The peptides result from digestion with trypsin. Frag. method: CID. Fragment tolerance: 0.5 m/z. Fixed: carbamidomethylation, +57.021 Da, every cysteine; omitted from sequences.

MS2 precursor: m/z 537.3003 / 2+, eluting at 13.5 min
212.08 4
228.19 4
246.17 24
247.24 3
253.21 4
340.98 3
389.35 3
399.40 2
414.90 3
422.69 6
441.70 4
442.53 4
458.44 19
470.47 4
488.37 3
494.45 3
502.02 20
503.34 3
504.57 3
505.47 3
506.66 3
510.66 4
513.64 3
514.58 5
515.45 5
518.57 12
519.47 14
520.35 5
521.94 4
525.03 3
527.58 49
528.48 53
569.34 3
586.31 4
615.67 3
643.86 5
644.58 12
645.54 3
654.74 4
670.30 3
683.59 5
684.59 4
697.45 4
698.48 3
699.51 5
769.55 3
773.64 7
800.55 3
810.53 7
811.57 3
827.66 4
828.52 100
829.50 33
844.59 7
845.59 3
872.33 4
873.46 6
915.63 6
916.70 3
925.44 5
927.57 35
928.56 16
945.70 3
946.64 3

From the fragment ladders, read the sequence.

The precursor appears at m/z 537.3003 with charge 2+; its neutral mass is 1072.586 Da.

y ladder as read from the C-terminus, with water plus a proton (19.018) as the base:
y2 246.17: +227.15 = a gap, perhaps A + R, or K/Q + V, or L/I + N
y4 488.37: +242.20 = a gap, perhaps E + L/I, or K/Q + N
y5 644.58: +156.21 = R
y6 773.64: +129.06 = E
y7 844.59: +70.95 = A
y8 915.63: +71.04 = A
Remaining mass between the last y ion and MH+: 157.96 = a gap, perhaps A + S, or G + T

b series, N-terminal end first, starting from the mass of a proton (1.007):
b(n) 586.31: +585.30 = an unresolved gap
b(n) 699.51: +113.20 = L/I
b(n) 828.52: +129.01 = E
b(n) 927.57: +99.05 = V
Going from the last b ion to the whole peptide (MH+ minus water): 128.01 = K/Q

Reading, N- to C-terminus: [157.96 Da]AAERLEV(K/Q) (unresolved stretches are given as masses). L = Leu or Ile.

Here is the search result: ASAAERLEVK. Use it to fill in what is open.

157.96 = AS (calculated 158.069)
Total: 1072.588 Da calculated, 1072.586 Da from the precursor.

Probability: 99%
Fragment ions: {"246.17": "y2+", "488.37": "y4+", "644.58": "y5+", "773.64": "y6+", "844.59": "y7+", "915.63": "y8+", "458.44": "y8++", "502.02": "y9++", "586.31": "b6+", "699.51": "b7+", "828.52": "b8+", "927.57": "b9+", "470.47": "y4-H2O+", "569.34": "b6-NH3+", "810.53": "b8-H2O+", "800.55": "a8+", "528.48": "precursor-H2O++", "645.54": "y5+ 13C", "829.50": "b8+ 13C", "845.59": "y7+ 13C", "916.70": "y8+ 13C", "928.56": "b9+ 13C"}